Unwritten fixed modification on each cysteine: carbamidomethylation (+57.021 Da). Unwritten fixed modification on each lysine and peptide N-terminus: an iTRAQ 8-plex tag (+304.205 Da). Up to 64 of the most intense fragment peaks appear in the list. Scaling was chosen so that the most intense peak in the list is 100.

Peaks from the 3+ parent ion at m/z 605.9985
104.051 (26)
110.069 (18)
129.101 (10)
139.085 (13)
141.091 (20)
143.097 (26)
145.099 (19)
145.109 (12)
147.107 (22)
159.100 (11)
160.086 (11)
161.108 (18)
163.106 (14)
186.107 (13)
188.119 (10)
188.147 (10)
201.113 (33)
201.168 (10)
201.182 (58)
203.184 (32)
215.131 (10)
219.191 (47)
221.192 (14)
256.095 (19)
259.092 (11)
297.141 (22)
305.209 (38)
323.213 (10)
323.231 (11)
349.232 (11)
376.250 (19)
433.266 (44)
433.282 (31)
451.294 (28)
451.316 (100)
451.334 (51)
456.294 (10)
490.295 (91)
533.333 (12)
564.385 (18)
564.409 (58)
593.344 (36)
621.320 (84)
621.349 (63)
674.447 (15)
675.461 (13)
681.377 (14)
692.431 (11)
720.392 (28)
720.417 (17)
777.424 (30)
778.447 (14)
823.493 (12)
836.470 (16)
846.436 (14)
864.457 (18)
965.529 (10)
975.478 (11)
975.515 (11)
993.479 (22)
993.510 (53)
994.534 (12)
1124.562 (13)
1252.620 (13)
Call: QGMVGSEMQLK
Match confidence: 0.99
Matched intensity: 35%
Bond coverage: 8 of 10
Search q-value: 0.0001
Protein match: BAHD acyltransferase (Ahy_B03g061847, A0A444ZS56)
Organism: Arachis hypogaea
Observed mass: 1814.974 Da
Order taken from the database: M3-V4, M8-Q9
Identified fragments: imm. M (104.05), b1 (433.27), y1 (451.32), b2 (490.30), y2 (564.41), a3 (593.34), y3-18 (674.45), b4 (720.39), b5 (777.42), y4 (823.49), b6-18 (846.44), b6 (864.46), b7-18 (975.48), b7 (993.51), b9 (1252.62)

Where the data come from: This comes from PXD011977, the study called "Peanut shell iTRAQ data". The sample was sourced from Arachis hypogaea. The protease used was trypsin. Instrument for these spectra: TripleTOF 5600.